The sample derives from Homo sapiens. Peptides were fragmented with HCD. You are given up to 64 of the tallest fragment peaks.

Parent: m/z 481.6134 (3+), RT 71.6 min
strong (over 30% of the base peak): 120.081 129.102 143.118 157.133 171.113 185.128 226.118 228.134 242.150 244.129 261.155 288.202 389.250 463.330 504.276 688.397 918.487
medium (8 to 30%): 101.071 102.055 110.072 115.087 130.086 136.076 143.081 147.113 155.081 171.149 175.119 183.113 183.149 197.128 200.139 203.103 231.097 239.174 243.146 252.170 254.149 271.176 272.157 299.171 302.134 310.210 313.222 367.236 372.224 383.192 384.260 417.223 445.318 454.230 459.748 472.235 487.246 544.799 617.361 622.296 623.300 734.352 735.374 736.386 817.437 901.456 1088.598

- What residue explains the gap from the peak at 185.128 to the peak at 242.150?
  The gap is 57.022, which matches glycine (G), residue mass 57.021.

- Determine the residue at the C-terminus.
  K = lysine.

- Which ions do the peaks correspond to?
  - y1 +K, 147.113
- y2 +N, 261.155
- y3 +K, 389.250
- y4 +D, 504.276
- y5 +I, 617.361
- y6 +A, 688.397
- y7 +E, 817.437
- y8 +T, 918.487
- y8²⁺, 459.748
- y10 +GL, 1088.598
- y10²⁺, 544.799
- b2 +LA, 185.128
- b3 +G, 242.150
- y1-H2O, 129.102
- y1-NH3, 130.086
- y2-H2O, 243.146
- y2-NH3, 244.129
- y3-NH3, 372.224
- y4-NH3, 487.246
- y8-NH3, 901.456
- a2, 157.133
- internal GLG, 228.134
- internal AGLG, 299.171
- internal TEA, 302.134
- imm. E, 102.055

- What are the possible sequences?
  LAGLGLTEAIDKNK
Reliability: near certain, 99%

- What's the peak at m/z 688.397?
  The peak at m/z 688.397 is assigned to y6, which represents the last 6 residues (AIDKNK), charge 1+.

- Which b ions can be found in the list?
  b2 and b3.

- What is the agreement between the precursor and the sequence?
  Compared with the calculated m/z (481.6120), the error amounts to +3.0 ppm.

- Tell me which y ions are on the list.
  y1, y2, y3, y4, y5, y6, y7, y8 and y10.